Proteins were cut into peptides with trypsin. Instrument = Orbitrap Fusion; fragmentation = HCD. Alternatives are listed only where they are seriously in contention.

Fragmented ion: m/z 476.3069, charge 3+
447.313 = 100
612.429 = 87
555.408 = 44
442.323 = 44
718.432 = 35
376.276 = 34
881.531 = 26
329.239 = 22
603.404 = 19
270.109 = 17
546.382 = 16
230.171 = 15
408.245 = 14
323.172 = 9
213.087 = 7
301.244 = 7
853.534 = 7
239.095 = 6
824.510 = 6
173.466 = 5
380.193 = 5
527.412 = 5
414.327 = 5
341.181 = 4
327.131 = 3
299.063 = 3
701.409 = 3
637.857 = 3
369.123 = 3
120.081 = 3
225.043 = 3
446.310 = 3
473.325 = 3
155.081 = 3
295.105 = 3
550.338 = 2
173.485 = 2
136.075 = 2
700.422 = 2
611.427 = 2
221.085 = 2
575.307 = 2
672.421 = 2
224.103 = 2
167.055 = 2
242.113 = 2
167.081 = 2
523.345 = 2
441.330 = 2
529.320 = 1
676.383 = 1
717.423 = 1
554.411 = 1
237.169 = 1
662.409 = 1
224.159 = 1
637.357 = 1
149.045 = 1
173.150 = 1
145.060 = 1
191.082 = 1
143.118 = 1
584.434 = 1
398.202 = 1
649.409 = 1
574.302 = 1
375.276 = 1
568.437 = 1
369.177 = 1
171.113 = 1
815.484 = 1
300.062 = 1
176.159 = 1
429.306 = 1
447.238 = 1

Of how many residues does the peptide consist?
The peptide has 10 residues.

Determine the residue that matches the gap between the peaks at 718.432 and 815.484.
Observed 97.052, residue mass 97.053, matched to proline (P).

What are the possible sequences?
(tmt)-VLLGPN(deam)GVAK(tmt) - very strong

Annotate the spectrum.
y2 (447.313), b4 (612.429), b3 (555.408), b2 (442.323), y5 (718.432), y1 (376.276), b7 (881.531), b1 (329.239), y4 (603.404), internal GPN(deam) (270.109), y3 (546.382), cleaved tag (230.171), y6^2 (408.245), internal PN(deam) (213.087), a1 (301.244), a7 (853.534), b6 (824.510), a3 (527.412), a2 (414.327), internal GPN(deam)G (327.131), y5-NH3 (701.409), internal GP (155.081), y2^2 (224.159), internal LG-CO (143.118), a4 (584.434), internal PN(deam)GV (369.177), internal LG (171.113), y6 (815.484), y2-H2O (429.306)

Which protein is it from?
malate dehydrogenase (MDH2, P93106), residues 305 to 314.

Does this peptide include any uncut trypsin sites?
Count: 0.